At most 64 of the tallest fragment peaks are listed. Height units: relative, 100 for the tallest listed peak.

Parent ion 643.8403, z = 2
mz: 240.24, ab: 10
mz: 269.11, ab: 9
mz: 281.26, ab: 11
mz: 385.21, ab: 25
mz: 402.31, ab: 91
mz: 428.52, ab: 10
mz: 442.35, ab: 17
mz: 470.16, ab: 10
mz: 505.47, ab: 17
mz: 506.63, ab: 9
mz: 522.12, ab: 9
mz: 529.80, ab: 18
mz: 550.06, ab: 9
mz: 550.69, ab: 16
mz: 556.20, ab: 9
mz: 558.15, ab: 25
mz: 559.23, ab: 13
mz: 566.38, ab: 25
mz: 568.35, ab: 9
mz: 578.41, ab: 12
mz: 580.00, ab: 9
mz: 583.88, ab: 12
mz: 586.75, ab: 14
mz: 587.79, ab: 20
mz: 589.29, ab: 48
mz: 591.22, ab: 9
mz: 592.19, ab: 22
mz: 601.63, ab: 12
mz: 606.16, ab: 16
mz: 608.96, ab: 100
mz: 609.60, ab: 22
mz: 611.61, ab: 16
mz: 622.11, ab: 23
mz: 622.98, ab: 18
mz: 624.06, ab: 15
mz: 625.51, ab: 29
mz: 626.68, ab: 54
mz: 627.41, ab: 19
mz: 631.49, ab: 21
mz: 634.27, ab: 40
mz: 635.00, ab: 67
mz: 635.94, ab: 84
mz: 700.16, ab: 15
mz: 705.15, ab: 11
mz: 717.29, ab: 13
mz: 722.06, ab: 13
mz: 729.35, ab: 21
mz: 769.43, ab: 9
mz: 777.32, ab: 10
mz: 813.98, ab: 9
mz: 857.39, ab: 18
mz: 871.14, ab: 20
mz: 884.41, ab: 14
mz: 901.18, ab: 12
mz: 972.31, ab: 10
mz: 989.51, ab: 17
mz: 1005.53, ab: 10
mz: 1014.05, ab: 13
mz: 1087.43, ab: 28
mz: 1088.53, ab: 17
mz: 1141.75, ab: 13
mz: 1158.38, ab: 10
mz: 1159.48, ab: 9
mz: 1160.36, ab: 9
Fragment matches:
* 566.38 = y_4
* 729.35 = y_5 +Y
* 857.39 = y_6 +Q
* 1087.43 = y_8 +VM
* 1158.38 = y_9 +A
* 580.00 = y_9²⁺
* 558.15 = b_5
* 884.41 = b_7 +YY
* 385.21 = y_3-H2O
* 281.26 = b_3-H2O
* 402.31 = a_4
* 635.00 = prec-H2O²⁺
* 1088.53 = y_8+i
* 1159.48 = y_9+i
Putative peptide: KAVMQYYQQK (confidence 99%)
Mods: none | Chemical formula: C58H91N15O16S | Calculated mass: 1285.6489 Da | Precursor error: +13.3 ppm | Bond coverage: 6 of 9 | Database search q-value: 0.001 | Measured neutral mass: 1285.666 Da

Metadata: The sample: organism: Azotobacter chroococcum; strain: NCIMB 8003; material: cells. Digestion: trypsin. MS instrument: Orbitrap Fusion | fragmentation: CID. Fragment tolerance: 0.5 m/z.